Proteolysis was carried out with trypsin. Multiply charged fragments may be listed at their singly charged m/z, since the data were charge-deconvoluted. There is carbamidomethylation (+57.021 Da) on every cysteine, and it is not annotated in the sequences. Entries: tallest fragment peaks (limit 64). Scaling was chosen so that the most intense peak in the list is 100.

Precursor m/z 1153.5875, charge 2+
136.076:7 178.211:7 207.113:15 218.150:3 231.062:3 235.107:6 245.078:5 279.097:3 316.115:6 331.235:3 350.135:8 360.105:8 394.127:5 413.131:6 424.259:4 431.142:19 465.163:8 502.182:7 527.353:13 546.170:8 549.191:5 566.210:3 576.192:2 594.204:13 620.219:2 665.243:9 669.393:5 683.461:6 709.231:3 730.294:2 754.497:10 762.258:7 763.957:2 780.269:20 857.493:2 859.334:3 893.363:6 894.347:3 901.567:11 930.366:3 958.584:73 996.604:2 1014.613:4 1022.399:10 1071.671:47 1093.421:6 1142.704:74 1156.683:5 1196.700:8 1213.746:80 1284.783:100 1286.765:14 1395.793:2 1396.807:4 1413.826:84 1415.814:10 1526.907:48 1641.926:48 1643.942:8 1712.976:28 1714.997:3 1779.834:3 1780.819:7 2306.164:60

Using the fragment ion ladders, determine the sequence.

Precursor: m/z 1153.5875; charge: 2+; neutral mass: 2305.160 Da.

y series, C-terminal end first, starting from the mass of water plus a proton (19.018):
y2 218.150: +199.132 = a gap that may be A + K (this step gives no order)
y3 331.235: +113.085 = L/I
y5 527.353: +196.118 = a gap that may be P + V (this step gives no order)
y6 683.461: +156.108 = R
y7 754.497: +71.036 = A
y8 901.567: +147.070 = F
y9 958.584: +57.017 = G
y10 1071.671: +113.087 = L/I
y11 1142.704: +71.033 = A
y12 1213.746: +71.042 = A
y13 1284.783: +71.037 = A
y14 1413.826: +129.043 = E
y15 1526.907: +113.081 = L/I
y16 1641.926: +115.019 = D
y17 1712.976: +71.050 = A
Interval from the last y ion to the full peptide (MH+): 593.19 = a gap, not read here

b fragments, read from the N-terminus, starting with one proton (1.007):
b2 235.107: +234.100 = a gap that may be A + Y, or F + S, or H + P (this step gives no order)
b3 350.135: +115.028 = D
b4 465.163: +115.028 = D
b5 594.204: +129.041 = E
b6 665.243: +71.039 = A
b7 780.269: +115.026 = D
b8 893.363: +113.094 = L/I
b9 1022.399: +129.036 = E
b(n) 1779.834: +757.435 = a gap, not read here

What the steps support is (234.100 Da)DDEADLEAAALGFAR(196.118 Da)L(199.132 Da); they leave the rest open. Leu and Ile weigh the same, so both are written L.

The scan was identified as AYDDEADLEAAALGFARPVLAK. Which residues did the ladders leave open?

AY weighs 234.100, for the gap of 234.100.
PV weighs 196.121, for the gap of 196.118.
AK weighs 199.132, for the gap of 199.132.
The peptide's calculated mass is 2305.159 Da.

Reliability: very strong
Fragment ions: 218.150 y2, 331.235 y3, 527.353 y5, 683.461 y6, 754.497 y7, 901.567 y8, 958.584 y9, 1071.671 y10, 1142.704 y11, 1213.746 y12, 1284.783 y13, 1413.826 y14, 1526.907 y15, 763.957 y15++, 1641.926 y16, 1712.976 y17, 235.107 b2, 350.135 b3, 465.163 b4, 594.204 b5, 665.243 b6, 780.269 b7, 893.363 b8, 1022.399 b9, 1779.834 b17, 1396.807 y14-NH3, 576.192 b5-H2O, 762.258 b7-H2O, 207.113 a2, 566.210 a5, 2306.164 prec, 231.062 DD internal, 245.078 DE internal, 279.097 YD internal, 316.115 DEA internal, 360.105 DDE internal, 394.127 YDD internal, 431.142 DDEA internal, 136.076 imm Y